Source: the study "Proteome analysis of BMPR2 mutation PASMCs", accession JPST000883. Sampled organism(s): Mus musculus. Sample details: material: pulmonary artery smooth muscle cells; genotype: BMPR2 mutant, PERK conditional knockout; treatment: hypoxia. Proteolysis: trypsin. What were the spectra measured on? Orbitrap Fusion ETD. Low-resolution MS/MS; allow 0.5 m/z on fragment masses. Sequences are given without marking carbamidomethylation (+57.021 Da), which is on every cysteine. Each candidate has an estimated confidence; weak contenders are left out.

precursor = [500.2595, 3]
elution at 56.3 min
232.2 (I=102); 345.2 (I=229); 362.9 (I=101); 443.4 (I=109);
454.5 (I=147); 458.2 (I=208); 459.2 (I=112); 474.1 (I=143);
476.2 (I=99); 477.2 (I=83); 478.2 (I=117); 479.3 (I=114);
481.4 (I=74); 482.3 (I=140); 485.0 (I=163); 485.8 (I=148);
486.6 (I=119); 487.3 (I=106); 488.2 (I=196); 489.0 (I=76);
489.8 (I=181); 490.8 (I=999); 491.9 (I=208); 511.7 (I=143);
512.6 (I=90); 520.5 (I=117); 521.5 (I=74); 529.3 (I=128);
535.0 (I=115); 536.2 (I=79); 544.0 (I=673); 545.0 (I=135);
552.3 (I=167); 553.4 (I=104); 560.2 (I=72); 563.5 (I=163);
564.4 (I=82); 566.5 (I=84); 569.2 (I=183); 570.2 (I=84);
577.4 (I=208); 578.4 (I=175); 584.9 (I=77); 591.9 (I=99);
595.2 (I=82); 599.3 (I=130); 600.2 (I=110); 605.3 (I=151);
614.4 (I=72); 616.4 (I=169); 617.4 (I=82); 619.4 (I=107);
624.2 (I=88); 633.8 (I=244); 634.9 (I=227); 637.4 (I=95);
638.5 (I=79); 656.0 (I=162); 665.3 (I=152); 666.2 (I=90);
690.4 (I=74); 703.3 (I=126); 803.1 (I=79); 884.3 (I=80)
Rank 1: GMLKDSAMLEYLK
Estimated confidence: favoured
Observed mass: 1497.757 Da
Ions assigned: 481.4 = y12+++, 552.3 = y4, 599.3 = y10++, 614.4 = b6-H2O, 656.0 = y11++, 665.3 = y5, 703.3 = b7